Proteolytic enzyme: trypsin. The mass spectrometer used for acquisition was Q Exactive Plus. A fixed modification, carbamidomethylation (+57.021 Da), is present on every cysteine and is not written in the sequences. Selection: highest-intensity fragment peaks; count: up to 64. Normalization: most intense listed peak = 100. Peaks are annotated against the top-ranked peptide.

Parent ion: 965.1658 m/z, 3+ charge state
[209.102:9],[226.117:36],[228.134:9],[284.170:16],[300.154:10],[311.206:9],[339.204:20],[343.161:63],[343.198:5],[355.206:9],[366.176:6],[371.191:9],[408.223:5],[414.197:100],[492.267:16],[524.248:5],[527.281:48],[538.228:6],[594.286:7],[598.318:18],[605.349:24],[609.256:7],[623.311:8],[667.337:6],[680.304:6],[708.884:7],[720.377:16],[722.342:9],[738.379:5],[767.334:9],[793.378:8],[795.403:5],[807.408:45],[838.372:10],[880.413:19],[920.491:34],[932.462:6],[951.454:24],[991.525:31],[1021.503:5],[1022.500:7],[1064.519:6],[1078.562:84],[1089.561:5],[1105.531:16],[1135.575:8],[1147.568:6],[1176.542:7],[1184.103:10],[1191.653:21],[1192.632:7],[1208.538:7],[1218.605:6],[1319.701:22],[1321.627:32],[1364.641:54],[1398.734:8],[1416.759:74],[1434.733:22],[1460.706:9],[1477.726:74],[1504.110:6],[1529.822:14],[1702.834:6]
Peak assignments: 284.170 [y2]; 355.206 [y3]; 492.267 [y4]; 605.349 [y5]; 720.377 [y6]; 807.408 [y7]; 920.491 [y8]; 991.525 [y9]; 1078.562 [y10]; 1191.653 [y11]; 1319.701 [y13]; 1416.759 [y14]; 708.884 [y14++]; 1184.103 [y24++]; 228.134 [b2]; 343.161 [b3]; 414.197 [b4]; 527.281 [b5]; 598.318 [b6]; 1021.503 [b11]; 1364.641 [b14]; 1477.726 [b15]; 1702.834 [b18]; 1398.734 [y14-H2O]; 667.337 [b7-H2O]; 738.379 [b8-H2O]; 209.102 [internal-HA]; 226.117 [internal-PGA]; 300.154 [internal-DAL]; 339.204 [internal-LPGA]; 343.198 [internal-ALAS]; 366.176 [internal-HLD]; 371.191 [internal-ADAL]; 1022.500 [b11 M+1]
Call: [Carbamyl]-IADALASAAGHLDDLPGALSALSDLHAHK
Posterior probability: 90%
Alternative assignments: none
Modified residues: carbamylation on the N-terminus
Calculated mass: 2892.4730 Da
Mass error: +0.9 ppm
Explained intensity: 76%
Backbone bonds with an ion: 19 of 28
Measured neutral mass: 2892.476 Da
Stretches of unproven order: I1-A2, S7-H11, L12-D14, G17-A18, H28-K29